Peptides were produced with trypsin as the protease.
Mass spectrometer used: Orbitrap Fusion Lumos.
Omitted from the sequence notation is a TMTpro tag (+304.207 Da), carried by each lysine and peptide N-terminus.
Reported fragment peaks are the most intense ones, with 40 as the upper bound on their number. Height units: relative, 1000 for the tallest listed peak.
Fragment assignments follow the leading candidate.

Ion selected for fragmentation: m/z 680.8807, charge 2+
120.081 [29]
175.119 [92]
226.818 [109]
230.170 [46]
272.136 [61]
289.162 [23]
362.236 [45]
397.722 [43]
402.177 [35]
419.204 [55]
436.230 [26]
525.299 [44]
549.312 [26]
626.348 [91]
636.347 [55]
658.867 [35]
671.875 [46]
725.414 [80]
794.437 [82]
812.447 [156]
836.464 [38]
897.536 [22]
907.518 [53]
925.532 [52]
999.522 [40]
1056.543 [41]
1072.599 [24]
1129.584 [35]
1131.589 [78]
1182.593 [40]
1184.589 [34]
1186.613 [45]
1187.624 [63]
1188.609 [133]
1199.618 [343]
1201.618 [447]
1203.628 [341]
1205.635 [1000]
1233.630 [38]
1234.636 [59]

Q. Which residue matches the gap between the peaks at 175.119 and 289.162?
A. Gap 114.043: asparagine (N), residue mass 114.043.

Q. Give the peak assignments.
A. {"F immonium": 120.081, "y1": 175.119, "y2-NH3": 272.136, "y2": 289.162, "b1": 362.236, "y3-NH3": 419.204, "y3": 436.230, "b2": 525.299, "y4": 549.312, "b3": 626.348, "y5": 636.347, "precursor-H2O++": 671.875, "b4": 725.414, "b5-H2O": 794.437, "b5": 812.447, "y7": 836.464, "a6": 897.536, "b6-H2O": 907.518, "b6": 925.532, "y8": 999.522, "b7": 1072.599}

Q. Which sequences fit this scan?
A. GYTVSIFNR (confidence 0.99)

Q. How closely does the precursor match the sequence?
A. Compared with the calculated m/z (680.8808), the error amounts to -0.2 ppm.